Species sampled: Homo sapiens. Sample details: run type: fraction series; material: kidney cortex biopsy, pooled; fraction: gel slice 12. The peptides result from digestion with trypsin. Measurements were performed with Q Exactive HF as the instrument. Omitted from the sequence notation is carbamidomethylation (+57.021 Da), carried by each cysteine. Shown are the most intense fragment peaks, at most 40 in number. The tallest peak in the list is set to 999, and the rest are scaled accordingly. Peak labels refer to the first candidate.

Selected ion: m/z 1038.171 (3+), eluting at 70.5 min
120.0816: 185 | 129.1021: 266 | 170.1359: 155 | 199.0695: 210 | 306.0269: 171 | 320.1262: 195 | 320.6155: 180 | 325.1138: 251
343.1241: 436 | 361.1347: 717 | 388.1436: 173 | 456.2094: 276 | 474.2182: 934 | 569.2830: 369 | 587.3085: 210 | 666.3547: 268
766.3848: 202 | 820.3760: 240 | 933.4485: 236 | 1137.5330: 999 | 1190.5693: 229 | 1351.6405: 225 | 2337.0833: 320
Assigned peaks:
  120.0816 Imm-F
  129.1021 y1-H2O
  199.0695 b2-H2O
  343.1241 b4-H2O
  361.1347 b4
  456.2094 b5-H2O
  474.2182 b5
  569.2830 y4
  587.3085 b6
  820.3760 y6
  933.4485 y7
  1137.5330 y9
  1190.5693 y20-NH3^2
Top candidate: (ac)-SSSGLLEWESKSDALETLGFLNHYQMK, tentative
Neutral mass: 3111.491 Da